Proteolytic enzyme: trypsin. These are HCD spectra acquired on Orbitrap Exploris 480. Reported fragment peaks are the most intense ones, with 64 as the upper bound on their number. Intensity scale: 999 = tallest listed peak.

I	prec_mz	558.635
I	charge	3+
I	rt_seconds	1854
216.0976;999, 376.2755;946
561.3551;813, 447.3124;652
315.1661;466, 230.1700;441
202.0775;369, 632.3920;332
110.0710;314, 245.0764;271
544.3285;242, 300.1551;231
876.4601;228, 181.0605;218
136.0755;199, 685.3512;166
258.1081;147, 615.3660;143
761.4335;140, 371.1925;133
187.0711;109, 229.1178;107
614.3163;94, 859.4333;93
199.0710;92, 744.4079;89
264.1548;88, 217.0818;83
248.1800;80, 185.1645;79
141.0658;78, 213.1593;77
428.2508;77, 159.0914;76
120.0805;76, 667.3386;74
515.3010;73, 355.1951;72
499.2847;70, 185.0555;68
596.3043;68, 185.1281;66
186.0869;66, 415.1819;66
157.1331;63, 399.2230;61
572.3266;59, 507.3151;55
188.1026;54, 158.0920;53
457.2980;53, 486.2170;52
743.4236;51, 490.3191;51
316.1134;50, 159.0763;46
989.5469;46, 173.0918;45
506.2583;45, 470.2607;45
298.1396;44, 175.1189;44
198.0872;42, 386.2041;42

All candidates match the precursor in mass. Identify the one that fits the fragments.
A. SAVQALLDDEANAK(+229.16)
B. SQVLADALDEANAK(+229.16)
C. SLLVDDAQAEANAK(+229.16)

Answer: B, SQVLADALDEANAK(+229.16). Tally of matched b and y ions: 8 for A, 13 for B and 5 for C.

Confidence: 99%
Explained peaks:
- b2, 216.0976
- y1, 376.2755
- y3, 561.3551
- y2, 447.3124
- b3, 315.1661
- cleaved tag, 230.1700
- y4, 632.3920
- internal DE, 245.0764
- y3-NH3, 544.3285
- internal LAD, 300.1551
- y6, 876.4601
- b7, 685.3512
- internal ADA, 258.1081
- y4-NH3, 615.3660
- y5, 761.4335
- internal LADA, 371.1925
- internal AD, 187.0711
- internal LD, 229.1178
- b6, 614.3163
- y6-NH3, 859.4333
- b2-NH3, 199.0710
- y5-NH3, 744.4079
- internal DE-CO, 217.0818
- internal VL-CO, 185.1645
- internal VL, 213.1593
- b4, 428.2508
- b7-H2O, 667.3386
- b5, 499.2847
- b6-H2O, 596.3043
- internal LA, 185.1281
- internal AN, 186.0869
- internal DALD, 415.1819
- internal LA-CO, 157.1331
- internal VLAD, 399.2230
- a2, 188.1026
- internal AN-CO, 158.0920
- y5-H2O, 743.4236
- internal DEA, 316.1134
- internal AD-CO, 159.0763
- y7, 989.5469
- b3-NH3, 298.1396
- b2-H2O, 198.0872